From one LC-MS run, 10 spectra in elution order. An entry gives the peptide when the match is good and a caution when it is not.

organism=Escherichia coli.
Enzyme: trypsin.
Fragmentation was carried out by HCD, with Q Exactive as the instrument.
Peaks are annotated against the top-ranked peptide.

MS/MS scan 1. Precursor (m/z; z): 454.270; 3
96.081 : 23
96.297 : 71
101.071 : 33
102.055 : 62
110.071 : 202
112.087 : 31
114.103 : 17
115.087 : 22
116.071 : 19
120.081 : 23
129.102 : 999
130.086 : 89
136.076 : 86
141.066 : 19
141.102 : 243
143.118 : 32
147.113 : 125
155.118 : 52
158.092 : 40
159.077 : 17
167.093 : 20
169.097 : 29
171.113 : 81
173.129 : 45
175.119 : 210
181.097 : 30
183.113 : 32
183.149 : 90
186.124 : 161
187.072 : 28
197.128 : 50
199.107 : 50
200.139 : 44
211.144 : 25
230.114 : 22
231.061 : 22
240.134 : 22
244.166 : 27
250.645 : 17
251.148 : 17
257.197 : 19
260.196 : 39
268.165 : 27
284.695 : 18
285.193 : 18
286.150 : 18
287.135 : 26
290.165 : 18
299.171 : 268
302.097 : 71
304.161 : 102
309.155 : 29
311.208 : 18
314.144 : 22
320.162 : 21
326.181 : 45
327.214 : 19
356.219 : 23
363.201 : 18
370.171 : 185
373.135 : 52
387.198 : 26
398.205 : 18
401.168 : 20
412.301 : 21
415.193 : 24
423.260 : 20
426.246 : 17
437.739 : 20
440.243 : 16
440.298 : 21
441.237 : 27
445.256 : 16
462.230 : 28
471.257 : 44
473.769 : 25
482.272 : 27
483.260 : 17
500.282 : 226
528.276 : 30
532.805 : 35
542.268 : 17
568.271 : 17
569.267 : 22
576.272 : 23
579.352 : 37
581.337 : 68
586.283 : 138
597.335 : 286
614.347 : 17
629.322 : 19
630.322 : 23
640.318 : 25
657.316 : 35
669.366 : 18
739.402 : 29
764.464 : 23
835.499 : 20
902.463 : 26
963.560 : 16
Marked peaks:
y1 147.11
y2 260.20
y3 423.26
y5 579.35
y6 764.46
y7 835.50
y8 963.56
y9++ 532.81
y10++ 581.34
b2 200.14
b6 597.34
b6++ 299.17
y1-H2O 129.10
y1-NH3 130.09
y8-NH3++ 473.77
b2-NH3 183.11
b6-H2O++ 290.17
internal GVY 320.16
internal PTQA 398.21
Q immonium 101.07
Y immonium 136.08
Shortlist:
1. AKPTQAK(cam)GVYIK: likely, 75%

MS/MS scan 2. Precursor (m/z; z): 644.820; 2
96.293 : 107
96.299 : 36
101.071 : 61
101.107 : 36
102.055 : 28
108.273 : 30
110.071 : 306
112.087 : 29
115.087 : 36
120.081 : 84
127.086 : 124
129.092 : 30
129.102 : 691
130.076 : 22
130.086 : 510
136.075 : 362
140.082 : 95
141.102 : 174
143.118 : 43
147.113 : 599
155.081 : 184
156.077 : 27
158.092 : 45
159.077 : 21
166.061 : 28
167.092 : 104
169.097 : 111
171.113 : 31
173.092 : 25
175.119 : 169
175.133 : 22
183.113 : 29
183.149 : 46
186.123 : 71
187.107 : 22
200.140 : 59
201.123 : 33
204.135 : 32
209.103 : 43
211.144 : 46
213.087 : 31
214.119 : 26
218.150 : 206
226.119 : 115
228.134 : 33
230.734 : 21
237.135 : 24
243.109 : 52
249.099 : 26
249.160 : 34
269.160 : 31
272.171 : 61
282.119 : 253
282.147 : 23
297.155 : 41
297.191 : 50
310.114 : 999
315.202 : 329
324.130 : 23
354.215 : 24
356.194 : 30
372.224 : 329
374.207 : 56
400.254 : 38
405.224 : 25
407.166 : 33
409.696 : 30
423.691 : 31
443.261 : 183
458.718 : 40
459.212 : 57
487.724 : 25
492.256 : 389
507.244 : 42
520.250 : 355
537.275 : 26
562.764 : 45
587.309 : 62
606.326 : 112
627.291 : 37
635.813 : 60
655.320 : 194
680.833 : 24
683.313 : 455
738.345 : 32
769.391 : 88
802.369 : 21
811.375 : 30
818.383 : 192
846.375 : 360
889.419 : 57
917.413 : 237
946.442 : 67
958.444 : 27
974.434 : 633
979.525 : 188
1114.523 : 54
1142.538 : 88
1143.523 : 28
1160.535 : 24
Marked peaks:
y1 147.11
y2 218.15
y3 315.20
y4 372.22
y5 443.26
y6 606.33
y7 769.39
y9 979.53
y10++ 587.31
b2 310.11
b3 407.17
b4 520.25
b5 683.31
b6 846.38
b6++ 423.69
b7 917.41
b7++ 459.21
b8 974.43
b8++ 487.72
y1-H2O 129.10
y1-NH3 130.09
y2-H2O 200.14
y2-NH3 201.12
y3-H2O 297.19
y4-H2O 354.22
b10-H2O++ 562.76
a2 282.12
a4 492.26
a5 655.32
a6 818.38
a7 889.42
a8 946.44
parent-H2O++ 635.81
internal GP-CO 127.09
internal PA-CO 141.10
internal GP 155.08
internal PA 169.10
internal PI-CO 183.15
internal PI 211.14
internal AGP 226.12
internal AGPA 297.16
internal PIY 374.21
internal H(cam)PI 405.22
K immonium 101.11
H immonium 110.07
Y immonium 136.08
Shortlist:
1. DH(cam)PIYYAGPAK: toss-up, 60%
2. (cam)-DHPIYYAGPAK: long shot, 15%

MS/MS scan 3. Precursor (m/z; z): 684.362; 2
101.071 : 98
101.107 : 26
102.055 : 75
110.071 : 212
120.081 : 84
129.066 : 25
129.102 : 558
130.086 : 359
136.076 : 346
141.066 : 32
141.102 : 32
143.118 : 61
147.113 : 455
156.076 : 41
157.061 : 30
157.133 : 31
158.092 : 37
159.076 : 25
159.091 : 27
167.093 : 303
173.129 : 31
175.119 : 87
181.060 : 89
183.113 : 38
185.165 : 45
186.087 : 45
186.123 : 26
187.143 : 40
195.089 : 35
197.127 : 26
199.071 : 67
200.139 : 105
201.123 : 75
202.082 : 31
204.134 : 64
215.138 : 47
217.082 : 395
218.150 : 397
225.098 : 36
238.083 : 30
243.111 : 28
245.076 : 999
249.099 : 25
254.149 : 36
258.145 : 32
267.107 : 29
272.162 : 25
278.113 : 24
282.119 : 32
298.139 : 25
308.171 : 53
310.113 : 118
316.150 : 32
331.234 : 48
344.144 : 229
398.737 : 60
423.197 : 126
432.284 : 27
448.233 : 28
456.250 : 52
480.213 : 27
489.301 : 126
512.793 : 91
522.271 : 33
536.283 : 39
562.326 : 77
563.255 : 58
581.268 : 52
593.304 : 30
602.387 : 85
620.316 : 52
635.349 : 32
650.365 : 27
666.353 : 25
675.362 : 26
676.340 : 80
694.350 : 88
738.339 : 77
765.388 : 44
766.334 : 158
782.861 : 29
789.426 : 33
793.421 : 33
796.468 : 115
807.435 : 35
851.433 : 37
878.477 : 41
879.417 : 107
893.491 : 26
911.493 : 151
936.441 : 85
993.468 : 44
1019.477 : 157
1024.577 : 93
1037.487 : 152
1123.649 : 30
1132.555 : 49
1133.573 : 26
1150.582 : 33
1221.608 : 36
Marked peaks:
y1 147.11
y2 218.15
y3 331.23
y4 432.28
y5 489.30
y6 602.39
y7 796.47
y7++ 398.74
y8 911.49
y8++ 456.25
y9 1024.58
y9++ 512.79
y10 1123.65
y10++ 562.33
b2 245.08
b3 344.14
b6 766.33
b7 879.42
b8 936.44
b9 1037.49
b10 1150.58
b11 1221.61
y1-H2O 129.10
y1-NH3 130.09
y2-H2O 200.14
y2-NH3 201.12
y8-H2O 893.49
b9-H2O 1019.48
b10-H2O 1132.56
a2 217.08
a3 316.15
a6 738.34
parent-H2O++ 675.36
internal GT-H2O 141.07
internal GT 159.08
internal TI-CO 187.14
internal TI-H2O 197.13
internal TI 215.14
internal LGT-H2O 254.15
internal LGT 272.16
internal DH(cam)-CO 282.12
internal H(cam)L 308.17
internal DH(cam) 310.11
internal IDH(cam) 423.20
internal IDH(cam)L 536.28
K immonium 101.11
E immonium 102.06
H immonium 110.07
Shortlist:
1. DEVIDH(cam)LGTIAK: likely, 75%

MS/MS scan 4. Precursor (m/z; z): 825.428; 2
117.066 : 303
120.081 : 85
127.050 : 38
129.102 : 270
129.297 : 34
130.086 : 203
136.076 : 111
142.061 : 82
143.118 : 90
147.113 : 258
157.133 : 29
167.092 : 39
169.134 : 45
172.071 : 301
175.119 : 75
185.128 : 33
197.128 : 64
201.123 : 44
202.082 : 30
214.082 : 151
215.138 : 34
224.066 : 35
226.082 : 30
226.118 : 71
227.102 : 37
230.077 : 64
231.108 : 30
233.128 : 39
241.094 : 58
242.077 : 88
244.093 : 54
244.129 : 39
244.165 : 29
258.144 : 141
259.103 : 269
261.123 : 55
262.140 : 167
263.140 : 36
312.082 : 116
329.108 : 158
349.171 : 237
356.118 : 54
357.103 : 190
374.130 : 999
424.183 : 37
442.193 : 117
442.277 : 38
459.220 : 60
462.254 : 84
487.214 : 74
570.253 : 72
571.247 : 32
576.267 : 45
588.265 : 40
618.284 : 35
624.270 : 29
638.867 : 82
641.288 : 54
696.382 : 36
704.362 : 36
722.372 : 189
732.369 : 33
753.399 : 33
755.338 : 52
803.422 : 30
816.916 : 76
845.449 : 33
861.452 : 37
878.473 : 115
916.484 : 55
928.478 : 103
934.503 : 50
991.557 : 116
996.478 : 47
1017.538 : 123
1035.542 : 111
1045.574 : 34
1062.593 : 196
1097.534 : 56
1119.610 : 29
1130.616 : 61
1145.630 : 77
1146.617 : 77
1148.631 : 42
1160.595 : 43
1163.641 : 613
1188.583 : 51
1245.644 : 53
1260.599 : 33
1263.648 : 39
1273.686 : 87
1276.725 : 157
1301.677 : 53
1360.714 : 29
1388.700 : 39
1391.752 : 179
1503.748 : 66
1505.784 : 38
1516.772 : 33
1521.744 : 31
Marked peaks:
y1 147.11
y2 262.14
y3 349.17
y4 462.25
y6 722.37
y7 878.47
y8 991.56
y9 1062.59
y10 1163.64
y11 1276.73
y11++ 638.87
y12 1391.75
y12++ 696.38
y13 1505.78
y13++ 753.40
b2 259.10
b3 374.13
b4 487.21
b5 588.27
b8 928.48
b11 1301.68
b13 1503.75
y1-H2O 129.10
y1-NH3 130.09
y2-H2O 244.13
y6-H2O 704.36
y7-NH3 861.45
y9-NH3 1045.57
y10-H2O 1145.63
y10-NH3 1146.62
b2-H2O 241.09
b2-NH3 242.08
b3-H2O 356.12
b3-NH3 357.10
b5-H2O 570.25
b6-H2O 641.29
a1 117.07
a2 231.11
a4 459.22
a11 1273.69
parent-NH3++ 816.92
internal AL-CO 157.13
internal AL 185.13
internal IT-H2O 197.13
internal LS 201.12
internal ND-CO 202.08
internal IT 215.14
internal ND 230.08
internal PY-CO 233.13
internal PY 261.12
internal TALR 442.28
internal PYLSD 576.27
Y immonium 136.08
Shortlist:
1. (cam)-SNDITALRPYLSDK: likely, 80%

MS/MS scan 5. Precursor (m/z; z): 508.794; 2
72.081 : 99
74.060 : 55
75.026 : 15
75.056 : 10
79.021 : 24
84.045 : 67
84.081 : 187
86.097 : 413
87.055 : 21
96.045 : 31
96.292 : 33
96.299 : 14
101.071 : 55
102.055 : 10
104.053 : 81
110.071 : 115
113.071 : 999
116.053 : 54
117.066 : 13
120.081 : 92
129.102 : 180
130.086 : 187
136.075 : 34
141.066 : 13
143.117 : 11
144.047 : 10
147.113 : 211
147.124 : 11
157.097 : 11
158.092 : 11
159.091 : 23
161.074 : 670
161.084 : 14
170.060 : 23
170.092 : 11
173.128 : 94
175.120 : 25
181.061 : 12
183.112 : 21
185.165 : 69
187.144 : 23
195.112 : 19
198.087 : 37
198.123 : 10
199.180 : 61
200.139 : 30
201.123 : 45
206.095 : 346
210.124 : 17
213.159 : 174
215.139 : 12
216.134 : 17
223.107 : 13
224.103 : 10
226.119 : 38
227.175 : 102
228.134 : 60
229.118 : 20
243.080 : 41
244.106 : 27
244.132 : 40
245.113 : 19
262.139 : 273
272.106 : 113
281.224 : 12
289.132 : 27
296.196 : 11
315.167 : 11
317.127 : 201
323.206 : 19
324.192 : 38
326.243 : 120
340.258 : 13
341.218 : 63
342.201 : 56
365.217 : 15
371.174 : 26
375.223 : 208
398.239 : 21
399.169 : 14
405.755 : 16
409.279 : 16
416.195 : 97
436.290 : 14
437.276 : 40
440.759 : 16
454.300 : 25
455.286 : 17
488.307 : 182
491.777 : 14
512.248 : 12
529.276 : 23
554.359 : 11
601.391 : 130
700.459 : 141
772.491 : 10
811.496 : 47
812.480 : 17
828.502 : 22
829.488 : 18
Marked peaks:
y1 147.11
y2 262.14
y3 375.22
y4 488.31
y5 601.39
y6 700.46
b2 317.13
b3 416.20
b4 529.28
y1-H2O 129.10
y1-NH3 130.09
y2-H2O 244.13
y2-NH3 245.11
y7-NH3 811.50
y7-H2O++ 405.76
b3-NH3 399.17
b4-NH3 512.25
a1 161.07
a2 289.13
internal VI-CO 185.17
internal IL-CO 199.18
internal QV-CO 200.14
internal LD-CO 201.12
internal VI 213.16
internal IL 227.18
internal QV 228.13
internal LD 229.12
internal VIL 326.24
internal ILL 340.26
internal QVI 341.22
internal LLD 342.20
internal QVIL 454.30
internal ILLD 455.29
V immonium 72.08
Q-NH3 immonium 84.05
K-NH3 immonium 84.08
L/I immonium 86.10
Q immonium 101.07
M immonium 104.05
Shortlist:
1. (cam)-MQVILLDK: likely, 75%

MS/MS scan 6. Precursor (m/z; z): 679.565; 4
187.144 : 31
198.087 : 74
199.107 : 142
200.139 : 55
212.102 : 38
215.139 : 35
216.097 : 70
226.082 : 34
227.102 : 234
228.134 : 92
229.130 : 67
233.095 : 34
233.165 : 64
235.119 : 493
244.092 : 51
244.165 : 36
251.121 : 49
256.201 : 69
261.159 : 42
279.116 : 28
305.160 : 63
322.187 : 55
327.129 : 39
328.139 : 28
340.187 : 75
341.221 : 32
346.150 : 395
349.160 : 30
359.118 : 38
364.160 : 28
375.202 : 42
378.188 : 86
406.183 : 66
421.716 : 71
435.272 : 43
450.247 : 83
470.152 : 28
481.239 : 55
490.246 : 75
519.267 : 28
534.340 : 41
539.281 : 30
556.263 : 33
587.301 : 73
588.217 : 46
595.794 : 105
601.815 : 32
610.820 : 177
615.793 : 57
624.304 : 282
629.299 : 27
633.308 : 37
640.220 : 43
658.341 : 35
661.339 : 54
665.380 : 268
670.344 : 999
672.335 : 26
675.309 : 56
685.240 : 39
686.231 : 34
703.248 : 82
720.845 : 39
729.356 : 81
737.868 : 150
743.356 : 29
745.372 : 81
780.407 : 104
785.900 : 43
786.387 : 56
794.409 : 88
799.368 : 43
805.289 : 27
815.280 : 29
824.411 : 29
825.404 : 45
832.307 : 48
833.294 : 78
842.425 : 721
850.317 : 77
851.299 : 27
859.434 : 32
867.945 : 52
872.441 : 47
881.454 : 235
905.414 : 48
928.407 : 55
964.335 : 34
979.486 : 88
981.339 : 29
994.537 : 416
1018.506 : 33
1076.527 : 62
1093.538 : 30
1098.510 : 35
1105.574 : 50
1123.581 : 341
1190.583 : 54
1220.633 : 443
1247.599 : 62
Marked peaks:
y2 322.19
y4 450.25
y5 587.30
y6 658.34
y7 745.37
y8 842.43
y8++ 421.72
y9 979.49
y9++ 490.25
y11 1190.58
y11++ 595.79
y12 1247.60
y12++ 624.30
y14++ 737.87
y15++ 794.41
y16++ 867.95
b2 216.10
b6 703.25
b7 850.32
y2-NH3 305.16
y8-H2O 824.41
y8-NH3 825.40
y9-H2O++ 481.24
y12-NH3++ 615.79
y13-NH3++ 672.34
y14-NH3++ 729.36
y15-NH3++ 785.90
y16-NH3++ 859.43
b2-H2O 198.09
b3-H2O 327.13
b6-H2O 685.24
b6-NH3 686.23
b7-H2O 832.31
b7-NH3 833.29
b8-NH3 964.34
b16-H2O++ 928.41
parent-NH3++++ 675.31
internal LNL 341.22
internal PNH 349.16
internal NED 359.12
internal FLN 375.20
internal GPNH 406.18
Shortlist:
1. (cam)-GTENEDFMFLNLGPNHPSAHGAFR: likely, 70%

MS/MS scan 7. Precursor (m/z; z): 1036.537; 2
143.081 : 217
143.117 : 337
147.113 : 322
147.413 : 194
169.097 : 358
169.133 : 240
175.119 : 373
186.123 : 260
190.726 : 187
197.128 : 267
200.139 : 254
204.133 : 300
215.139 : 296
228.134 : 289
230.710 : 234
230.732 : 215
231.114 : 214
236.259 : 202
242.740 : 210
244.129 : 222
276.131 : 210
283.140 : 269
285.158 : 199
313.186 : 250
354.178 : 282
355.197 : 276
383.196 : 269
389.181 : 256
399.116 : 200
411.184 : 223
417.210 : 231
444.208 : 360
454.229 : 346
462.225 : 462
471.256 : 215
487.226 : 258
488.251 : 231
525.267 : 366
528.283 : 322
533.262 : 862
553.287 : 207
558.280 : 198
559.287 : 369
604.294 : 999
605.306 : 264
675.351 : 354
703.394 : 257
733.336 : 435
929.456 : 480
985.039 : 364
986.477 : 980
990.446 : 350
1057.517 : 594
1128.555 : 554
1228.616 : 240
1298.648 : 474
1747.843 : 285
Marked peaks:
y1 147.11
y3 462.23
y5 604.29
y6 733.34
y8 929.46
y9 986.48
y10 1057.52
y11 1128.56
y13 1298.65
b8 675.35
y3-H2O 444.21
y12-H2O++ 605.31
internal GVS 244.13
internal AAAA 285.16
internal AAAV 313.19
Shortlist:
1. FGVSAAAAVAVAAGPVEAAE(cam)EK: long shot, 25%
2. FGVSAAAAVAVAAGPVEAAEE(cam)K: long shot, 25%
3. FGVSAAAAVAVAAGPVEAAEEK(cam): long shot, 20%

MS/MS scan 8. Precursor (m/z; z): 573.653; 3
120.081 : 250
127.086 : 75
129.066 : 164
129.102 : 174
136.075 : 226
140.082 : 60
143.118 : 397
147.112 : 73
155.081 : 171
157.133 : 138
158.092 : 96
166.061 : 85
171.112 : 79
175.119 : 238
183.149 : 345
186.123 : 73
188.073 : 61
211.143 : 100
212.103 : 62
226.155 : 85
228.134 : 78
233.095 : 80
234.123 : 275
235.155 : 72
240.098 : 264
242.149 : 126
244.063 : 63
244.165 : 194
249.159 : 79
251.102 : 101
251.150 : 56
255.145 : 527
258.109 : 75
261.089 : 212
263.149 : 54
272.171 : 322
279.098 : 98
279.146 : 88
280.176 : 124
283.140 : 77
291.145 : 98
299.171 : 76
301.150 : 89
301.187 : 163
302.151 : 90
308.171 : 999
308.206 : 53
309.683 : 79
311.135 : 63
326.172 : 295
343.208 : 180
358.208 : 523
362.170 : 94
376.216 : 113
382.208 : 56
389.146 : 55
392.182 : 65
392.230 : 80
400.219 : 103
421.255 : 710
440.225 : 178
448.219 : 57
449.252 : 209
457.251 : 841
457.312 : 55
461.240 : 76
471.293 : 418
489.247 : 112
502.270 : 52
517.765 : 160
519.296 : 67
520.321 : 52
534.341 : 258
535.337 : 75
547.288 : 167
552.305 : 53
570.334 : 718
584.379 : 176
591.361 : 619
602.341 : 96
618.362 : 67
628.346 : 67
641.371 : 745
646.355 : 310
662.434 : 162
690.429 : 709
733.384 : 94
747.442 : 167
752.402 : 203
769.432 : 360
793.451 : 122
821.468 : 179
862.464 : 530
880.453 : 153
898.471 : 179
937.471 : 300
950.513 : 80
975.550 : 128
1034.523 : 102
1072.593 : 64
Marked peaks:
y1 175.12
y2 272.17
y3 343.21
y4 457.25
y5 570.33
y6 641.37
y7 769.43
y8 898.47
b1 171.11
b2 308.17
b3 421.26
b4 534.34
b5 591.36
b6 690.43
b7 821.47
b8 950.51
y1-NH3 158.09
y2-NH3 255.15
y4-NH3 440.23
y7-NH3 752.40
a1 143.12
a2 280.18
a6 662.43
internal IN 228.13
internal ME-CO 233.10
internal EQ-H2O 240.10
internal HI 251.15
internal EQ 258.11
internal ME 261.09
internal NAP 283.14
internal AIN 299.17
internal MEQ 389.15
Shortlist:
1. (cam)-LHILGVMEQAINAPR: very likely, 85%
2. LH(cam)ILGVMEQAINAPR: long shot, 5%
Modified residues: carbamidomethylation on the N-terminus
Theoretical neutral mass: 1717.9298 Da
Explained intensity: 52%
Cleavages seen: 14 of 14

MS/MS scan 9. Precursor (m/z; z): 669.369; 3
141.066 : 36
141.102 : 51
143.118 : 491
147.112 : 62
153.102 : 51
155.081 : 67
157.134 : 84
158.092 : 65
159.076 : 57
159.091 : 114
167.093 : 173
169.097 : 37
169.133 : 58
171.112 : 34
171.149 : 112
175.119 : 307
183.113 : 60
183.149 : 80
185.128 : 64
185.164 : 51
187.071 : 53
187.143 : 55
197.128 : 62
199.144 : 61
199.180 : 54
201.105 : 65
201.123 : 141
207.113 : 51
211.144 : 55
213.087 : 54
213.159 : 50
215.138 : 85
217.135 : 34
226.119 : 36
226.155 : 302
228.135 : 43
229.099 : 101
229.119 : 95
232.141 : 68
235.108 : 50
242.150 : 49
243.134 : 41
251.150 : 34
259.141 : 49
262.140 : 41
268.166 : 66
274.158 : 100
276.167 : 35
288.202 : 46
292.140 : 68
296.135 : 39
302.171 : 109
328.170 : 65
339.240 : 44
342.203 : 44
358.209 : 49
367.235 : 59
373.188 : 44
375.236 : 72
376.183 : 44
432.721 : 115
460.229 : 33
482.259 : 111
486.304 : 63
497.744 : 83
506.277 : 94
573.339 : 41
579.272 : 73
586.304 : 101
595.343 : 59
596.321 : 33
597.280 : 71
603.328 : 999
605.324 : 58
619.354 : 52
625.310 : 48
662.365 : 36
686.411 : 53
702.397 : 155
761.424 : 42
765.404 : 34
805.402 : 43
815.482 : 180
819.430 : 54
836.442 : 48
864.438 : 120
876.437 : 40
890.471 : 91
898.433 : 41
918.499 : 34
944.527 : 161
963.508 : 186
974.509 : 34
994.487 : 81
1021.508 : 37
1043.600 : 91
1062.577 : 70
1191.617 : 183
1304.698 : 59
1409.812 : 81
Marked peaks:
y1 175.12
y2 276.17
y3 375.24
y4 506.28
y5 603.33
y5++ 302.17
y6 702.40
y7 815.48
y8 944.53
y9 1043.60
y13 1409.81
y17++ 918.50
b1 171.11
b3 373.19
b4 460.23
b5 597.28
b7++ 376.18
b8 864.44
b8++ 432.72
b9 963.51
b9++ 482.26
b10 1062.58
b11 1191.62
b11++ 596.32
b12 1304.70
y1-NH3 158.09
y2-NH3 259.14
y3-NH3 358.21
y5-NH3 586.30
b5-H2O 579.27
a1 143.12
a2 274.16
a8 836.44
internal AS-H2O 141.07
internal PG 155.08
internal AS 159.08
internal VP-CO 169.13
internal VV-CO 171.15
internal VT-H2O 183.11
internal LV-CO 185.16
internal VP 197.13
internal VV 199.14
internal PM-CO 201.11
internal VT 201.12
internal LV 213.16
internal EL-CO 215.14
internal PM 229.10
internal VE 229.12
internal EL 243.13
internal PGL 268.17
internal HPG 292.14
internal ASH 296.14
internal VPM 328.17
internal VEL 342.20
internal PGLV 367.24
internal PGLVVE 595.34
Shortlist:
1. (cam)-LMASHPGLVVELVPMVTR: very likely, 85%
Modified residues: carbamidomethylation on the N-terminus
Theoretical neutral mass: 2005.0853 Da
Explained intensity: 69%
Cleavages seen: 15 of 17

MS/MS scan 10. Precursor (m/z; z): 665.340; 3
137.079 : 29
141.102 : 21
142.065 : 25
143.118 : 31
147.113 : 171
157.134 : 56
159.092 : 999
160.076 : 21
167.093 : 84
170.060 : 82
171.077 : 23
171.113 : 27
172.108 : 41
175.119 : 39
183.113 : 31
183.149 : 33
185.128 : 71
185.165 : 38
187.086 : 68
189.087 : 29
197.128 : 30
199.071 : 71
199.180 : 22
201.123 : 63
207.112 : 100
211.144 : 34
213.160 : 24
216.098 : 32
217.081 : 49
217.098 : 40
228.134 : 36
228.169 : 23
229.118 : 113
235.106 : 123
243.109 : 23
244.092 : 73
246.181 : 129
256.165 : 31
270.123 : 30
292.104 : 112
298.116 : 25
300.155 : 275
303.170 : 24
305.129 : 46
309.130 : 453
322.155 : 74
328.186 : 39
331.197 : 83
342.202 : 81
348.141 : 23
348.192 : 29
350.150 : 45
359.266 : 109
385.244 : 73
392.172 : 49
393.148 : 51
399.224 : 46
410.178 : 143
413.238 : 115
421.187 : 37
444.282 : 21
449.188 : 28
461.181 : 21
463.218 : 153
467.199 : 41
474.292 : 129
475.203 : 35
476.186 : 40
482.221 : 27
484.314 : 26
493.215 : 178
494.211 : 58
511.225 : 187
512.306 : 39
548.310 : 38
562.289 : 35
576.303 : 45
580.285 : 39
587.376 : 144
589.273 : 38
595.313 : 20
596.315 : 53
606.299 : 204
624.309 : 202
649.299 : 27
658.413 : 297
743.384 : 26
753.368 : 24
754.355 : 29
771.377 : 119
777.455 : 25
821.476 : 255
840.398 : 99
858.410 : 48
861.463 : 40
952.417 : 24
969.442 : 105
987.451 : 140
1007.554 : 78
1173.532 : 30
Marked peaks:
y1 147.11
y2 246.18
y3 359.27
y4 474.29
y5 587.38
y6 658.41
y7 821.48
y8 1007.55
b2 309.13
b3 410.18
b4 511.23
b5 624.31
b6 771.38
b7 858.41
b8 987.45
b9 1173.53
y2-H2O 228.17
b2-NH3 292.10
b3-H2O 392.17
b3-NH3 393.15
b4-H2O 493.22
b5-H2O 606.30
b6-H2O 753.37
b6-NH3 754.36
b7-H2O 840.40
b8-H2O 969.44
a5 596.32
a6 743.38
internal AL-CO 157.13
internal AL 185.13
internal LV-CO 185.17
internal SE-CO 189.09
internal SE-H2O 199.07
internal LD-CO 201.12
internal FS-CO 207.11
internal LV 213.16
internal SE 217.08
internal FS-H2O 217.10
internal LD 229.12
internal FS 235.11
internal ALD 300.16
internal WY-CO 322.16
internal DLV 328.19
internal LDL 342.20
internal IFS 348.19
internal WY 350.15
internal ALDL 413.24
internal WYA 421.19
internal YALD 463.22
W immonium 159.09
Shortlist:
1. (cam)-NHTTIFSEWYALDLVK: likely, 65%
2. NH(cam)TTIFSEWYALDLVK: long shot, 10%